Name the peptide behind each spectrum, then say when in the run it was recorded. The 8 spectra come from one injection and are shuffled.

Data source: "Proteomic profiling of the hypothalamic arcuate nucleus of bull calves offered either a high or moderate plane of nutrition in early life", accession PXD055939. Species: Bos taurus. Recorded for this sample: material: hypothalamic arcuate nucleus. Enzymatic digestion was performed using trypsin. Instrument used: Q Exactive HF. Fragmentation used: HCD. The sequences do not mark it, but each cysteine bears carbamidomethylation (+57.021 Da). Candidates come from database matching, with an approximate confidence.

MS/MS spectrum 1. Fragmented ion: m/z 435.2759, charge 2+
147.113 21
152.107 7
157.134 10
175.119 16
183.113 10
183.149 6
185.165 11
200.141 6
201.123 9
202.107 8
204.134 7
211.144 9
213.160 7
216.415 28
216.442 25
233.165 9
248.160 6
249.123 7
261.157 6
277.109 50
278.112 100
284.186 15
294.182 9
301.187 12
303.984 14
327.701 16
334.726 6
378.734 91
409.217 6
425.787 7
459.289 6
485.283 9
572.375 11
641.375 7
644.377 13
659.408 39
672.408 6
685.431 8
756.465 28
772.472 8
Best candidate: IPSLVNVK
ID confidence: very high
Labelled peaks: 378.73 is y_7^2, 659.41 is y_6, 756.47 is y_7, 147.11 is y_1, 572.38 is y_5, 211.14 is b_2, 459.29 is y_4, 183.15 is a_2
RT (min): 56.5

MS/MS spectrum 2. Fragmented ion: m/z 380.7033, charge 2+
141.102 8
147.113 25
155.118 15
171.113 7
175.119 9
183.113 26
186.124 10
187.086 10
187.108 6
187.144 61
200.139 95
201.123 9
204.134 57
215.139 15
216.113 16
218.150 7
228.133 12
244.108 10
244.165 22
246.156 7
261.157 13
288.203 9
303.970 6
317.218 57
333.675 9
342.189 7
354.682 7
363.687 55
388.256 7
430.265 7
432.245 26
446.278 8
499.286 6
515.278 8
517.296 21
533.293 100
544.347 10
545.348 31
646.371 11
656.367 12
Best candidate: GWEAVAK
ID confidence: very high
Labelled peaks: 200.14 is y_2-18, 317.22 is y_3, 147.11 is y_1, 517.30 is y_5, 216.11 is a_2, 244.11 is b_2, 201.12 is y_2-17, 388.26 is y_4, 218.15 is y_2, 499.29 is y_5-18
RT (min): 32.8

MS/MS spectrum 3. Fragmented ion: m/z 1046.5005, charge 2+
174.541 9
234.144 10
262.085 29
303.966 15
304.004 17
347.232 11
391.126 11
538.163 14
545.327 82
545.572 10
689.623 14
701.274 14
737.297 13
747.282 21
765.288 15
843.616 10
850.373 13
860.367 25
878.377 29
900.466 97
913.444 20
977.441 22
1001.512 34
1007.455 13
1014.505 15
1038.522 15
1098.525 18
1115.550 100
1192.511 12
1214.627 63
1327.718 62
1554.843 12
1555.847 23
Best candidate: TCEM[+15.9949]GGLLVNTPEEPTLSK
ID confidence: very high
Labelled peaks: 1115.55 is y_10, 900.47 is y_8, 545.33 is y_5, 1214.63 is y_11, 1327.72 is y_12, 1001.51 is y_9, 878.38 is b_8, 262.09 is b_2, 860.37 is b_8-18, 977.44 is b_9, 747.28 is b_7-18, 913.44 is b_9-64, 1098.53 is y_10-17, 765.29 is b_7, 1014.51 is p-64^2, 538.16 is b_4, 737.30 is a_7, 850.37 is a_8, 1554.84 is y_15, 347.23 is y_3, 391.13 is b_3, 234.14 is y_2
RT (min): 64.8

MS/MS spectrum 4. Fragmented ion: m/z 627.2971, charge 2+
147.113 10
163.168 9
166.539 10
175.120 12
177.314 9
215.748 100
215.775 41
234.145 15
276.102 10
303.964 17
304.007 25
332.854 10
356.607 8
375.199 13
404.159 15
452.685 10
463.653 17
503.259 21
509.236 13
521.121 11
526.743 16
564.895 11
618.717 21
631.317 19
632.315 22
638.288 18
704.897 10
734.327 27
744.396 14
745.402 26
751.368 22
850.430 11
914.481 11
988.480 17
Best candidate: M[+15.9949]QQVLEQM[+15.9949]SK
ID confidence: very high
Labelled peaks: 734.33 is y_6-17, 751.37 is y_6, 638.29 is y_5, 234.15 is y_2, 404.16 is b_3, 509.24 is y_4, 850.43 is y_7, 276.10 is b_2, 147.11 is y_1
Probable second peptide in the scan: AECM[+15.9949]LQQAER (2+, m/z 626.28): 175.12 is y_1, 375.20 is y_3, 503.26 is y_4, 631.32 is y_5, 744.40 is y_6
RT (min): 21.2

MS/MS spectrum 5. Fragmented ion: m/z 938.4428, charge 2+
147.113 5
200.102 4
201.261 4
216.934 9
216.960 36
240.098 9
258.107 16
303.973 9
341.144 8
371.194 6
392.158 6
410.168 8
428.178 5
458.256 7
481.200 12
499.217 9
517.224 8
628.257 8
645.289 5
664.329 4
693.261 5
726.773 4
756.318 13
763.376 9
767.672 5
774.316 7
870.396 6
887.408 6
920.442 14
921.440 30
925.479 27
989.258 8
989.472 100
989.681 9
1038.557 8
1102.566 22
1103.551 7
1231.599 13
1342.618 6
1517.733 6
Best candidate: EQTSAQELPEGGM[+15.9949]QVQK
ID confidence: very high
Labelled peaks: 989.47 is y_9, 925.48 is y_9-64, 1102.57 is y_10, 258.11 is b_2, 756.32 is b_7-18, 1231.60 is y_11, 240.10 is b_2-18, 499.22 is b_5-18, 763.38 is y_7, 341.14 is b_3-18, 628.26 is b_6-17, 1038.56 is y_10-64, 517.22 is b_5, 774.32 is b_7, 870.40 is b_8-17, 1517.73 is y_14, 1342.62 is y_12-17, 371.19 is internal QEL, 887.41 is b_8, 147.11 is y_1, 645.29 is b_6, 428.18 is b_4-18, 200.10 is internal AQ
RT (min): 30.0

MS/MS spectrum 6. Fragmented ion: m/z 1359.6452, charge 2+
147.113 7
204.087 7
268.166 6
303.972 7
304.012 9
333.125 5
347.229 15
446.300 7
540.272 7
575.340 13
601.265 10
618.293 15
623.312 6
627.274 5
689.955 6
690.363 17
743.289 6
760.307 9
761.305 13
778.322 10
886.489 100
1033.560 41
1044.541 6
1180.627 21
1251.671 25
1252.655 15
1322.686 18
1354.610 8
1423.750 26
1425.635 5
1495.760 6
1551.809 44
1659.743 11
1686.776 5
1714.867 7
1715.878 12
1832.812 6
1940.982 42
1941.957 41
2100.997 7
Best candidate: ATIANM[+15.9949]CPEYGATAAFFPVDEVSIK
ID confidence: very high
Labelled peaks: 886.49 is y_8, 1551.81 is y_15, 1940.98 is y_18, 1033.56 is y_9, 1423.75 is y_13, 1251.67 is y_11, 1180.63 is y_10, 1322.69 is y_12, 690.36 is y_6, 347.23 is y_3, 618.29 is b_6, 575.34 is y_5, 761.31 is b_7-17, 1715.88 is y_16+i, 601.27 is b_6-17, 778.32 is b_7, 760.31 is b_7-18, 2101.00 is y_19, 446.30 is y_4, 1714.87 is y_16, 147.11 is y_1, 268.17 is b_3-18, 1832.81 is b_17, 333.13 is internal ANM[+15.9949]
RT (min): 97.3

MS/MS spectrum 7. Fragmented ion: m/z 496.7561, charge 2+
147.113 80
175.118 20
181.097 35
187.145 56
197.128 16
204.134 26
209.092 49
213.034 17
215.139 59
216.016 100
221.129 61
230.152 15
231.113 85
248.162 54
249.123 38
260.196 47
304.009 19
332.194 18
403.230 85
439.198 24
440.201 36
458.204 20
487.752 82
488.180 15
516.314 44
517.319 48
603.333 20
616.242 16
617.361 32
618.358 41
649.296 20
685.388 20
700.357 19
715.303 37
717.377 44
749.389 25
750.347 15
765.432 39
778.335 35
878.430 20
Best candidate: QFNDEVLK
ID confidence: very high
Labelled peaks: 487.75 is p-18^2, 147.11 is y_1, 260.20 is y_2, 717.38 is y_6, 715.30 is b_6-18, 603.33 is y_5, 700.36 is y_6-17, 616.24 is b_5-18, 488.18 is b_4-17
Probable second peptide in the scan: EPFTIAQGK (2+, m/z 495.77): 204.13 is y_2, 332.19 is y_3, 403.23 is y_4, 516.31 is y_5, 617.36 is y_6
RT (min): 41.6

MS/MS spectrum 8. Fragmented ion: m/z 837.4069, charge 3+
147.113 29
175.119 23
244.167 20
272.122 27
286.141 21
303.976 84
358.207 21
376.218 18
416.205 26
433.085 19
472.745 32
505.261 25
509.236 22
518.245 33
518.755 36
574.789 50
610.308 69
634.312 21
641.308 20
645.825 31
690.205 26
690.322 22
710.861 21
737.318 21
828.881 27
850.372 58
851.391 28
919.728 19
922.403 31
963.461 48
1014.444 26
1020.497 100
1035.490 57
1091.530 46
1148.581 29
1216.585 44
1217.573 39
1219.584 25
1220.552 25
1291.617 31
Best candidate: HPDPTTLCLIAAEAGLSEEETQK
ID confidence: very high
Labelled peaks: 1020.50 is y_9, 610.31 is b_11^2, 850.37 is y_7, 1035.49 is b_9, 574.79 is b_10^2, 963.46 is y_8, 1091.53 is y_10, 518.25 is b_9^2, 922.40 is b_8, 645.83 is b_12^2, 1291.62 is y_12, 1148.58 is b_10, 147.11 is y_1, 272.12 is internal AAE, 505.26 is y_4, 1220.55 is y_11, 509.24 is b_9-18^2, 634.31 is y_5, 358.21 is y_3-18, 376.22 is y_3
RT (min): 89.3